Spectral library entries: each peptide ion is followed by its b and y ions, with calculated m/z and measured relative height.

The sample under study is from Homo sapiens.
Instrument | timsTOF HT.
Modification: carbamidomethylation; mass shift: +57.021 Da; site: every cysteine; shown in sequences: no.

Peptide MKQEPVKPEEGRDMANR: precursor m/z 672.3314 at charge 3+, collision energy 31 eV
260.143 65 b2
388.201 63 b3
474.719 100 y8++
517.244 32 b4
587.767 67 y10++
606.266 20 y5
749.875 56 y13++
814.396 67 y14++
841.460 39 b7
878.426 28 y15++

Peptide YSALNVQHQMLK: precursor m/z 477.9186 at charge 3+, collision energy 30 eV
251.103 20 b2
260.197 15 y2
322.140 24 b3
328.681 39 y5++
391.237 15 y3
392.710 18 y6++
435.224 18 b4
442.245 42 y7++
457.230 21 b8++
499.266 48 y8++
519.296 58 y4
521.259 18 b9++
549.267 17 b5
555.808 36 y9++
591.327 35 y10++
634.843 75 y11++
648.335 10 b6
656.355 100 y5
776.394 16 b7
784.413 31 y6
883.482 43 y7
913.453 21 b8
997.525 73 y8
1041.511 8 b9
1110.609 11 y9

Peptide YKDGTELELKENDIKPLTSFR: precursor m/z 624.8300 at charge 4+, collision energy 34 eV
360.706 69 y6++
407.193 60 b3
409.219 30 y3
424.753 62 y7++
481.295 42 y8++
510.267 24 y4
595.830 37 y10++
623.351 45 y5
660.351 43 y11++
694.304 63 b6
720.404 76 y6
724.399 100 y12++
768.365 37 b13++
780.941 30 y13++
807.388 17 b7
824.907 40 b14++
845.462 43 y14++
848.499 20 y7
1319.695 16 y11

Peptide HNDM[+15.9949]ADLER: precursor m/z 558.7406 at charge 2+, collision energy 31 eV
252.109 74 b2
417.246 87 y3
700.236 62 b6
750.345 79 y6
865.372 100 y7
979.415 85 y8

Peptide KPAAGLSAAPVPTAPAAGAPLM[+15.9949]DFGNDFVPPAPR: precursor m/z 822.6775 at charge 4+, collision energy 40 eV
269.161 100 y5++
272.172 48 y2
343.209 40 y3
368.229 43 b4
384.224 49 b9++
432.751 46 b10++
440.262 23 y4
537.314 42 y5
538.335 38 b6
625.367 17 b7
636.383 12 y6
696.404 32 b8
764.928 52 b18++
767.441 57 b9
783.451 21 y7
800.446 35 b19++
844.909 15 y15++
864.494 21 b10
963.562 25 b11
1012.521 24 y9
1028.501 37 y20++
1036.546 40 b23++
1069.542 19 y10
1161.663 19 b13
1163.070 35 y23++
1232.700 13 b14

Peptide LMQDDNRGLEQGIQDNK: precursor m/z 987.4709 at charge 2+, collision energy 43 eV
376.183 56 y3
504.241 81 y4
674.347 100 y6
802.405 33 y7
931.448 35 y8
1172.536 57 b10

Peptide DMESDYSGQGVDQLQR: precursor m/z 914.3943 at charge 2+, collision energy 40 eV
376.117 48 b3
416.262 18 y3
544.320 20 y4
578.176 100 b5
659.347 12 y5
758.416 34 y6
815.437 36 y7
828.272 26 b7
943.496 24 y8
1000.517 80 y9
1013.352 54 b9
1087.549 23 y10
1169.442 43 b11
1250.612 13 y11
1452.671 22 y13

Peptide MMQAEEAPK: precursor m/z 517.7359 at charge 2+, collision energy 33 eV
263.088 79 b2
315.203 88 y3
444.245 50 y4
573.288 100 y5
644.325 77 y6
772.384 95 y7
903.424 88 y8

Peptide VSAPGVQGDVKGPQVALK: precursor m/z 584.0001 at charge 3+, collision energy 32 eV
260.197 63 y2
331.234 26 y3
470.303 94 y9++
548.293 32 b12++
620.356 49 y12++
639.346 33 b7
655.414 50 y6
698.401 62 y14++
712.435 53 y7
746.928 28 y15++
782.446 20 y16++
811.394 43 b9
825.962 36 y17++
840.530 39 y8
939.599 100 y9
1054.625 46 y10
1111.647 53 y11